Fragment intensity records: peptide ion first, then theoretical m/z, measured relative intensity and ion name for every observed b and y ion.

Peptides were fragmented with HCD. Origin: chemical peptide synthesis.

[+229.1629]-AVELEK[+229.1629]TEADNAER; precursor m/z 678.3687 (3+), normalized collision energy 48
175.119 ... 100% <y1>;
301.207 ... 69% <b1>;
489.242 ... 51% <y4>;
529.318 ... 37% <b3>;
400.276 ... 27% <b2>;
642.402 ... 10% <b4>;
375.199 ... 9% <y3>;
771.445 ... 9% <b5>;
675.306 ... 8% <y6>;
304.162 ... 7% <y2>;
564.855 ... 6% <b6^2+>;
772.932 ... 6% <b10^2+>;
604.269 ... 4% <y5>;
615.379 ... 3% <b7^2+>;
679.900 ... 3% <b8^2+>;
804.348 ... 3% <y7>;
905.396 ... 3% <y8>;
715.419 ... 1% <b9^2+>;
829.954 ... 1% <b11^2+>

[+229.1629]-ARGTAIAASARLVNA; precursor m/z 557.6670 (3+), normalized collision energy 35
872.495 ... 100% <y9>;
801.458 ... 91% <y8>;
435.772 ... 75% <b7^2+>;
730.421 ... 75% <y7>;
400.253 ... 59% <b6^2+>;
343.711 ... 52% <b5^2+>;
514.806 ... 52% <b9^2+>;
471.290 ... 48% <b8^2+>;
204.098 ... 41% <y2>;
643.389 ... 34% <y6>;
229.158 ... 27% <b2^2+>;
734.451 ... 21% <b13^2+>;
686.415 ... 20% <b5>;
550.325 ... 18% <b10^2+>;
985.579 ... 16% <y10>;
308.192 ... 14% <b4^2+>;
628.375 ... 14% <b11^2+>;
799.499 ... 14% <b6>;
870.536 ... 14% <b7>;
572.352 ... 11% <y5>;
257.669 ... 9% <b3^2+>;
301.207 ... 9% <b1>;
791.473 ... 9% <b14^2+>;
1056.616 ... 7% <y11>;
1157.664 ... 7% <y12>;
1214.685 ... 7% <y13>;
303.166 ... 5% <y3>;
615.378 ... 5% <b4>;
684.917 ... 5% <b12^2+>

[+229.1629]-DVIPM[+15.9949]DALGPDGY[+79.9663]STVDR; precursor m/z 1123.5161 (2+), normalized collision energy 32
557.350 ... 100% <b3>;
444.266 ... 51% <b2>;
877.345 ... 38% <y7>;
345.197 ... 21% <b1>;
175.119 ... 20% <y1>;
1330.568 ... 20% <y12>;
1146.446 ... 15% <y10>;
916.465 ... 12% <b6>;
1689.683 ... 10% <y15>;
1089.425 ... 6% <y9>;
1100.586 ... 6% <b8>;
1259.530 ... 5% <y11>;
1369.687 ... 5% <b11>;
290.146 ... 4% <y2>;
845.345 ... 3% <y15^2+>;
987.502 ... 3% <b7>;
1157.607 ... 3% <b9>;
1445.594 ... 3% <y13>;
389.214 ... 2% <y3>;
490.262 ... 2% <y4>;
577.294 ... 2% <y5>;
654.402 ... 2% <b4>;
801.438 ... 2% <b5>;
992.372 ... 1% <y8>;
1901.835 ... 1% <y17>

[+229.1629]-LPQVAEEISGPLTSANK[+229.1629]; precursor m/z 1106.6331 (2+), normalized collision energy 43
343.254 ... 100% <b1>;
568.366 ... 36% <b3>;
376.276 ... 35% <y1>;
490.319 ... 32% <y2>;
648.388 ... 21% <y4>;
561.356 ... 19% <y3>;
667.434 ... 17% <b4>;
749.435 ... 17% <y5>;
996.556 ... 14% <b7>;
1103.626 ... 14% <y9>;
959.572 ... 12% <y7>;
867.514 ... 11% <b6>;
1016.594 ... 11% <y8>;
440.307 ... 10% <b2>;
738.471 ... 10% <b5>;
1109.640 ... 3% <b8>;
1216.710 ... 3% <y10>;
862.520 ... 2% <y6>;
1196.672 ... 2% <b9>;
1345.752 ... 1% <y11>;
1474.795 ... 1% <y12>;
1545.832 ... 1% <y13>

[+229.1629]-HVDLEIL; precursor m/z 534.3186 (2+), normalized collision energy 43
581.324 ... 100% <b3>;
367.229 ... 69% <b1>;
694.409 ... 23% <b4>;
823.451 ... 23% <b5>;
466.298 ... 18% <b2>;
132.102 ... 15% <y1>;
347.708 ... 15% <b4^2+>;
245.186 ... 13% <y2>;
412.229 ... 5% <b5^2+>

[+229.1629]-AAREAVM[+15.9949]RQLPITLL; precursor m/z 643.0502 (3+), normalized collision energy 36
245.186 ... 100% <y2>;
132.102 ... 63% <y1>;
264.676 ... 38% <b3^2+>;
841.982 ... 38% <b13^2+>;
329.198 ... 23% <b4^2+>;
791.458 ... 23% <b12^2+>;
565.819 ... 19% <b8^2+>;
346.234 ... 10% <y3>;
364.716 ... 10% <b5^2+>;
414.250 ... 10% <b6^2+>;
556.370 ... 10% <y5>;
686.390 ... 10% <b10^2+>;
301.207 ... 8% <b1>;
372.244 ... 8% <b2>;
629.848 ... 8% <b9^2+>;
778.453 ... 8% <y13^2+>;
898.524 ... 8% <b14^2+>;
734.916 ... 6% <b11^2+>;
487.768 ... 4% <b7^2+>;
657.388 ... 4% <b4>;
827.494 ... 4% <b6>